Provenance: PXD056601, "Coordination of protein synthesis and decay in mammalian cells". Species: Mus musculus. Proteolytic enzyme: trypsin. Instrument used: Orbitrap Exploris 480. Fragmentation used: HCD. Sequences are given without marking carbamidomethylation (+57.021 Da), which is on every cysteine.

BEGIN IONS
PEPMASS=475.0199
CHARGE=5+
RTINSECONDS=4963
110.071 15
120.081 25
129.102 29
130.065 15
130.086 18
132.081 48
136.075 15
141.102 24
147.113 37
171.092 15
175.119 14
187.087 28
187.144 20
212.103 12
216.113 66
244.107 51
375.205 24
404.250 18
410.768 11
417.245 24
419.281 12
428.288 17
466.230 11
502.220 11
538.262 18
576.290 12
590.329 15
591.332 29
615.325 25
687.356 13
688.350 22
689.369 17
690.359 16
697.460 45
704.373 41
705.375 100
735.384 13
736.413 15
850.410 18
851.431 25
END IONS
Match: RGHDDLGDHYLDCGDLSNALK (tentative)
Measured neutral mass: 2370.063 Da
Peak identities:
* 110.071 = immonium H
* 129.102 = y(1)-H2O+
* 130.086 = y(1)-NH3+
* 136.075 = immonium Y
* 147.113 = y(1)+
* 502.220 = b(9)++